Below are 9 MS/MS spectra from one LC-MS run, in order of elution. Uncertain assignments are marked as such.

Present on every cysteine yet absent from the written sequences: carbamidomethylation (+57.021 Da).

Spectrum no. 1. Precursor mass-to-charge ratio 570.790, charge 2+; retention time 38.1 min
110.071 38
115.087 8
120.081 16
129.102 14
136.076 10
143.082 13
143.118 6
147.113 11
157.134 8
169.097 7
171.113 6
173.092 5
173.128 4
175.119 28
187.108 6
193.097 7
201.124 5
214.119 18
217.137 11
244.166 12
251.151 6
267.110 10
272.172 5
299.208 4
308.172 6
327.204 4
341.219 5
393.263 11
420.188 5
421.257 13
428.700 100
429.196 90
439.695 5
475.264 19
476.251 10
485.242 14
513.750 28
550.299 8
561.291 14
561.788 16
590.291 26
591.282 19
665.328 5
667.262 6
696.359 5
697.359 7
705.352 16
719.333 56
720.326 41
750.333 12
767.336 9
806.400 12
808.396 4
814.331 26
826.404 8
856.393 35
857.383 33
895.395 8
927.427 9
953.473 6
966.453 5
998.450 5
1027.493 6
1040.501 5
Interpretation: LGIHEDSVNR via the M+1 peak (moderate); else LGIHEDSVN[Deamidated]R (very low)
Deamidation and a 13C precursor both add about 1 Da.
Fragment matches, taking the likeliest candidate: H immonium = 110.071; a2+ = 143.118; internal SV-H2O = 169.097; b2+ = 171.113; y1+ = 175.119; internal SV = 187.108; internal VN = 214.119; internal IH = 251.151; internal HE = 267.110; internal GIH = 308.172; a4+ = 393.263; y7-NH3++ = 420.188; b4+ = 421.257; y7++ = 428.700; y4+ = 475.264; y8++ = 485.242; y9++ = 513.750; b5+ = 550.299; precursor-H2O++ = 561.291; precursor-H2O++ iso1 = 561.788; y5+ = 590.291; b6+ = 665.328; y6+ = 719.333; y7+ = 856.393

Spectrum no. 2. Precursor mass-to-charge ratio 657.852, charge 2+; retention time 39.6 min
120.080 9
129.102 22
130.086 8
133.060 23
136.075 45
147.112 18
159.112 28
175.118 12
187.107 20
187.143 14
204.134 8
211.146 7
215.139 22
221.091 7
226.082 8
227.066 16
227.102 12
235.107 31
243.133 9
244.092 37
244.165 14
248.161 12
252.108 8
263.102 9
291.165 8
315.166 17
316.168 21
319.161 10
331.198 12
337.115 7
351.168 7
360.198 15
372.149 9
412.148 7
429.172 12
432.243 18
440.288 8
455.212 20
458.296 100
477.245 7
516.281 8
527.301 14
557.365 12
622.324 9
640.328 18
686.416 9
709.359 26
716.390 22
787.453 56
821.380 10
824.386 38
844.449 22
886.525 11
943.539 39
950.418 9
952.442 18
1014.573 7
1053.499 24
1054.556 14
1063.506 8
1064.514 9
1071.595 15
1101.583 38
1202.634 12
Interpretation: N[Deamidated]QQGVTEVPLTK (high); else NQ[Deamidated]QGVTEVPLTK (very low)
Same sequence; the site is what is uncertain.
Fragment matches, taking the likeliest candidate: y1-H2O+ = 129.102; y1-NH3+ = 130.086; y1+ = 147.112; b2-H2O+ = 226.082; b2-NH3+ = 227.066; b2+ = 244.092; y2+ = 248.161; b3+ = 372.149; b4-NH3+ = 412.148; b4+ = 429.172; y4-H2O+ = 440.288; y4+ = 458.296; y10-H2O++ = 527.301; y5+ = 557.365; y6+ = 686.416; y7+ = 787.453; y8+ = 886.525; y9+ = 943.539; y10+ = 1071.595

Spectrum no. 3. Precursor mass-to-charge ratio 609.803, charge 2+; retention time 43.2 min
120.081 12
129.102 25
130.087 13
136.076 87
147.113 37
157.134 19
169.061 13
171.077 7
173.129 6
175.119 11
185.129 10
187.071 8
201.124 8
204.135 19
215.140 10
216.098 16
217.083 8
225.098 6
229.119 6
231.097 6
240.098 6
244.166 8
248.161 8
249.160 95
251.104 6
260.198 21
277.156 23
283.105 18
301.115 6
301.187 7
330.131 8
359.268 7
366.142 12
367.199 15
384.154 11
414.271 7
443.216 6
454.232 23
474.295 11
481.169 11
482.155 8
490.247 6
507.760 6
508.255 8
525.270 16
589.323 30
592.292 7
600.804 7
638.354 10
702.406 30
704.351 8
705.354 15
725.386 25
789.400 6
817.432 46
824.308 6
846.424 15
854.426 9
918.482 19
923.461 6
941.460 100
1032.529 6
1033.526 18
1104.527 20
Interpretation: EEIGEDVEGLK via the M+1 peak (moderate)
Fragment matches: y1-H2O+ = 129.102; y1-NH3+ = 130.087; y1+ = 147.113; a2+ = 231.097; y2+ = 260.198; y7+ = 789.400; y8+ = 846.424

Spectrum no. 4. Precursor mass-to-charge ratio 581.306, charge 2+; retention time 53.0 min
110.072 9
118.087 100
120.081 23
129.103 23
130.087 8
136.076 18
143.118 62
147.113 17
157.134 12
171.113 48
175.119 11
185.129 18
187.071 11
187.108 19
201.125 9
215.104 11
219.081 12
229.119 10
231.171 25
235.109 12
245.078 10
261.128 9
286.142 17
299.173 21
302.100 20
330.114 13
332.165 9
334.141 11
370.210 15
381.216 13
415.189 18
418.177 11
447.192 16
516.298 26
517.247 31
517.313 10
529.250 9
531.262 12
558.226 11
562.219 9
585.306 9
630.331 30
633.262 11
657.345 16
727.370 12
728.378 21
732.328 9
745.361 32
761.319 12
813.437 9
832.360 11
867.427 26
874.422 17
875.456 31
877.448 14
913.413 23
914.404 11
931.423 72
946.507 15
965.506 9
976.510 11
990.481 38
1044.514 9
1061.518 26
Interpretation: VAQAM[Oxidation]IDQGLV via the M+1 peak (high); else VAQAM[Oxidation]IDQ[Deamidated]GLV (very low)
Deamidation and a 13C precursor both add about 1 Da.
Fragment matches, taking the likeliest candidate: y1+ = 118.087; a2+ = 143.118; b2+ = 171.113; y2+ = 231.171; b3+ = 299.173; internal AM[Oxidation]I = 332.165; b4+ = 370.210; internal AQAM[Oxidation] = 418.177; internal AM[Oxidation]ID = 447.192; b5+ = 517.247; b6+ = 630.331; b7+ = 745.361; b9-NH3+ = 913.413; y10-NH3+ = 1044.514

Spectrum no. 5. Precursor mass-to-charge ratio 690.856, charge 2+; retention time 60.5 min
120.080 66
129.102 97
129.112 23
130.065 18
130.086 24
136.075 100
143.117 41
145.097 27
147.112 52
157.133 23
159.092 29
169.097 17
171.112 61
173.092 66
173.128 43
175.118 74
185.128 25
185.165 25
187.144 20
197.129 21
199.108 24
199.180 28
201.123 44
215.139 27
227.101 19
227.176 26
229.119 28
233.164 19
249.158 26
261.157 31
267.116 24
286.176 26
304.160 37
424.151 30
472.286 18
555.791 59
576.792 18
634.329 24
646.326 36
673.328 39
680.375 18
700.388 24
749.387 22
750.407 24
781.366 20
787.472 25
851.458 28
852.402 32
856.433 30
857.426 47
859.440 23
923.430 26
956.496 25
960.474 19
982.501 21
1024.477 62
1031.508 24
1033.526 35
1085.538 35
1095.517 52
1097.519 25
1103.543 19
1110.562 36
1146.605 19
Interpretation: TAIATAAM[Oxidation]EMLGGK (high); else TAIATAAMEM[Oxidation]LGGK (very low)
Same sequence; the site is what is uncertain.
Fragment matches, taking the likeliest candidate: y1-H2O+ = 129.102; y1-NH3+ = 130.086; a2+ = 145.097; y1+ = 147.112; b2+ = 173.092; y3+ = 261.157; b3+ = 286.176; y6+ = 634.329; y7+ = 781.366; y8+ = 852.402; y9-CH4SO+ = 859.440; y9+ = 923.430; y10+ = 1024.477; y11+ = 1095.517

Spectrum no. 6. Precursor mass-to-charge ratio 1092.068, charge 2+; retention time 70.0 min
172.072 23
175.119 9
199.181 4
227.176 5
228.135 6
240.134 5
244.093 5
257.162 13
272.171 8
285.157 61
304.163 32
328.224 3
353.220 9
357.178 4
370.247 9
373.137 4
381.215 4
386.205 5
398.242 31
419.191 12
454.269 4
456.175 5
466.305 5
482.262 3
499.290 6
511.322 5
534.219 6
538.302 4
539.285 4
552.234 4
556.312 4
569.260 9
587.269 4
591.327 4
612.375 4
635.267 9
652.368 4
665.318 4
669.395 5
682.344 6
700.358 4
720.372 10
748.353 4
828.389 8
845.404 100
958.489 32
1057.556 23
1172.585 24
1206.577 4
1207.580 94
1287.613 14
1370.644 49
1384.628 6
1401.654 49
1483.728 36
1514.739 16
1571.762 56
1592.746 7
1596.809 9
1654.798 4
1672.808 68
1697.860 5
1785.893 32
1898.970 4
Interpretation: LNEKTILYPFQDEYGVPR via the M+1 peak (very high)
Fragment matches: y1+ = 175.119; b2+ = 228.135; y2+ = 272.171; internal TIL = 328.224; b3+ = 357.178; internal QDE = 373.137; y5+ = 591.327; y6+ = 720.372; y10+ = 1207.580; y11+ = 1370.644; y12+ = 1483.728; y13+ = 1596.809; y14+ = 1697.860

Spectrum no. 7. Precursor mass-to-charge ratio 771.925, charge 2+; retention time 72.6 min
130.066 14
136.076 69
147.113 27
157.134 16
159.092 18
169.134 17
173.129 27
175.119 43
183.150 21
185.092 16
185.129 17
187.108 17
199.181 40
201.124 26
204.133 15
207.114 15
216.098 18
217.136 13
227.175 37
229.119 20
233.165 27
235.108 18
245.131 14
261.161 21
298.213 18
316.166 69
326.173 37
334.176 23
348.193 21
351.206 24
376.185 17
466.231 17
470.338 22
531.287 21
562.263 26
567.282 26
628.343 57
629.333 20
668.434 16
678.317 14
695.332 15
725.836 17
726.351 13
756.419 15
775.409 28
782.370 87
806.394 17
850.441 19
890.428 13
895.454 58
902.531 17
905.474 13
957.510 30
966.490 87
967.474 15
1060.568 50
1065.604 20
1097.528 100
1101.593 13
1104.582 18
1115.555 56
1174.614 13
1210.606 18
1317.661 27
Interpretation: VSFLLSISQTDFGK via the M+1 peak (very high)
Fragment matches: y1+ = 147.113; b2+ = 187.108; y2+ = 204.133; b3-H2O+ = 316.166; b3+ = 334.176; internal SFL = 348.193; y3+ = 351.206; y4+ = 466.231; y5+ = 567.282; y6-NH3+ = 678.317; y6+ = 695.332; y7+ = 782.370; y8+ = 895.454; b11-NH3+ = 1174.614

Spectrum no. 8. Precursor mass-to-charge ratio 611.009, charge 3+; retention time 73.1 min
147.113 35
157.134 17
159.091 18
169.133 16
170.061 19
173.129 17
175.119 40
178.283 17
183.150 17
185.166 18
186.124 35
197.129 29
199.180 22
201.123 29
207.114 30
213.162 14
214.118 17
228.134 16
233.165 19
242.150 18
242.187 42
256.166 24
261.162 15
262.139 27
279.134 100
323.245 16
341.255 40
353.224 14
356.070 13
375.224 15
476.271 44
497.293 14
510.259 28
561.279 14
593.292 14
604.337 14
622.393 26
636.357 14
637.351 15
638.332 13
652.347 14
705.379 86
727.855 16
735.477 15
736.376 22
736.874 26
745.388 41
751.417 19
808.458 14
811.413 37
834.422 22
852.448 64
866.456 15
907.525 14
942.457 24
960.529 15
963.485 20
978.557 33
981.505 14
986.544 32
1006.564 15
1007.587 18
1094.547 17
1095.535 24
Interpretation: LKVPPSIN[Deamidated]QFTQTLDK via the M+1 peak (low); else LKVPPSINQ[Deamidated]FTQTLDK via the M+1 peak (very low)
Fragment matches, taking the likeliest candidate: y1+ = 147.113; b2+ = 242.187; y2+ = 262.139; b3-H2O+ = 323.245; b3+ = 341.255; y3+ = 375.224; y4+ = 476.271; internal PPSIN[Deamidated] = 510.259; b6+ = 622.393; y6+ = 705.379; b7+ = 735.477; y13-H2O++ = 736.376; y13-NH3++ = 736.874; y13++ = 745.388; y7+ = 852.448; y8-NH3+ = 963.485; b9+ = 978.557; y9+ = 1095.535

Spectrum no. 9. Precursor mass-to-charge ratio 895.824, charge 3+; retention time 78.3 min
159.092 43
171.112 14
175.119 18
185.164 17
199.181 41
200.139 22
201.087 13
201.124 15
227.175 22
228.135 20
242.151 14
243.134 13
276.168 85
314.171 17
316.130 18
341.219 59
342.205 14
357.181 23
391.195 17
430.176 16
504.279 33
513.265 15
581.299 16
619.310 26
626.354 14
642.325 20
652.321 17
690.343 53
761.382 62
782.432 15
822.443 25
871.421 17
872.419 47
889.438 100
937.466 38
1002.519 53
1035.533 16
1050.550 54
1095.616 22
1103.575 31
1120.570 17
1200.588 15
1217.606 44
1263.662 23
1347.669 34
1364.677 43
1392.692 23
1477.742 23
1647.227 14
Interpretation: LINIEGVGVAELLFNTIQAADIDTR (very high)
Fragment matches: internal VA = 171.112; y1+ = 175.119; a2+ = 199.181; internal IN-CO = 200.139; internal AE = 201.087; b2+ = 227.175; internal IN = 228.135; internal IQ = 242.151; internal IE = 243.134; y2+ = 276.168; internal AEL = 314.171; b3+ = 341.219; y3+ = 391.195; y4+ = 504.279; y5+ = 619.310; y6+ = 690.343; y7+ = 761.382; y8-H2O+ = 871.421; y8-NH3+ = 872.419; y8+ = 889.438; y9+ = 1002.519; b11+ = 1095.616; y10+ = 1103.575; y11-NH3+ = 1200.588; y11+ = 1217.606; y12-NH3+ = 1347.669; y12+ = 1364.677

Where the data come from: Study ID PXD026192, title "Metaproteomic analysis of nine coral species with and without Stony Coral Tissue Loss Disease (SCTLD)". Sample conditions: organism: Diploria labyrinthiformis; material: coral nubbin (tissue with skeleton). Protein digestion was performed with trypsin. The instrument was Orbitrap Fusion Lumos.